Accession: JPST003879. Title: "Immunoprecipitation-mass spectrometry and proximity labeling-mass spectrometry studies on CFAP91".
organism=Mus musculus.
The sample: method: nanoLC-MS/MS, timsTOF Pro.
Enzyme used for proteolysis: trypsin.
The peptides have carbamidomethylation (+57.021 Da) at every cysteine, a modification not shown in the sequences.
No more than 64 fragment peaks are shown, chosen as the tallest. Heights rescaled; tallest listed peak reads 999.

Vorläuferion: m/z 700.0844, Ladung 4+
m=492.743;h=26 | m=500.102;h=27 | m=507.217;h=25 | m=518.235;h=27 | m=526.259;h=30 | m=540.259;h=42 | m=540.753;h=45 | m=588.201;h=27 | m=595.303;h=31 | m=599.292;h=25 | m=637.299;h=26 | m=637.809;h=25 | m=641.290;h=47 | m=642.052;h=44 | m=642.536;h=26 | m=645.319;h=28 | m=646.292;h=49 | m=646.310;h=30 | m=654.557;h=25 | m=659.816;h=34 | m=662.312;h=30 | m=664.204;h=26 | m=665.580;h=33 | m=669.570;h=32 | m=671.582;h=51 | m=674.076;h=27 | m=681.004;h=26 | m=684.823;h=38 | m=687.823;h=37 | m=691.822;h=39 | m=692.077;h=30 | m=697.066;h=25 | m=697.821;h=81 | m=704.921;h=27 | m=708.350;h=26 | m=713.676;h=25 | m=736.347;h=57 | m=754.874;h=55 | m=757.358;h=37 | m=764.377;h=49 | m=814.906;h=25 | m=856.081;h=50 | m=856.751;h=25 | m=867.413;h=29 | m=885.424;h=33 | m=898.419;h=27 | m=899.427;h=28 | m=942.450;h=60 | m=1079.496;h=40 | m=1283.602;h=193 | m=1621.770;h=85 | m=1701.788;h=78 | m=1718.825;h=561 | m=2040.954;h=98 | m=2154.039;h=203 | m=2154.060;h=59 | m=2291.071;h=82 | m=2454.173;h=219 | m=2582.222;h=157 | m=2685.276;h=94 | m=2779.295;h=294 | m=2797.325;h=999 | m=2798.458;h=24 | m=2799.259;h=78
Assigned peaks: 662.31: y5, 641.29: y10++, 697.82: y11++, 1621.77: y13, 1718.83: y14, 2040.95: y17, 681.00: y17+++, 2154.06: y18, 2291.07: y19, 764.38: y19+++, 2454.17: y20, 2582.22: y21, 646.31: y21++++, 507.22: b4, 757.36: b6, 885.42: b7, 942.45: b8, 1079.50: b9, 540.26: b9++, 1701.79: y14-NH3, 867.41: b7-H2O, 637.30: b11-NH3++, 2797.33: precursor
Top candidate: NTQYHLQGHPNIISCLCVSEDRR (0.99)
PTMs: only the fixed ones
Formula: C116H185N39O38S2
Error: -3.5 ppm
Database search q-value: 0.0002
Protein's organism: Mus musculus